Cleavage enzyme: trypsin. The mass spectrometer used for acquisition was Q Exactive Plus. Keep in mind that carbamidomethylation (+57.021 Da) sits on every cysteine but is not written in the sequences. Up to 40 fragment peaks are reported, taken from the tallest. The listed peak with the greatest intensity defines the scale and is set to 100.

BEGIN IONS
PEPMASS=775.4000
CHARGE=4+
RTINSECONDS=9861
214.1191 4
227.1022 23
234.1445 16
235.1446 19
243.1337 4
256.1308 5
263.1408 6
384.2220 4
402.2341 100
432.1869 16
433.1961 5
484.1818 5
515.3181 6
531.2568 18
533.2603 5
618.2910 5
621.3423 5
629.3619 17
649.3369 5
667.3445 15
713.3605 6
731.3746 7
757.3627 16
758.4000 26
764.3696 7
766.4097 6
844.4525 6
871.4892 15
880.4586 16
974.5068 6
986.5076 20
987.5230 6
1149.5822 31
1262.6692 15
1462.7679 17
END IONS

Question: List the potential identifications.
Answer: VYGSFLVNPEPGYNVSLLYDLENLPASK - very strong, 99%

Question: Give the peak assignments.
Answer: internal VN 214.1191, internal PE 227.1022, y2 234.1445, a2 235.1446, internal LE 243.1337, internal PAS 256.1308, b2 263.1408, y4-H2O 384.2220, y4 402.2341, internal PGYN 432.1869, y5 515.3181, internal PGYNV 531.2568, internal PGYNVS 618.2910, y6 629.3619, b6-H2O 649.3369, b6 667.3445, y7 758.4000, b7 766.4097, y8 871.4892, b8 880.4586, y9 986.5076, y10 1149.5822, y11 1262.6692, y13 1462.7679

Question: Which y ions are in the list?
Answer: y2, y4, y5, y6, y7, y8, y9, y10, y11 and y13.

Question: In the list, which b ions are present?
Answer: b2, b6, b7 and b8.

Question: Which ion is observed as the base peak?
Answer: Peak at m/z 402.2341, assigned y4: the last 4 residues (PASK), charge 1+.

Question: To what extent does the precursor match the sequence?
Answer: Theory gives m/z 775.3985; the error is then +2.0 ppm.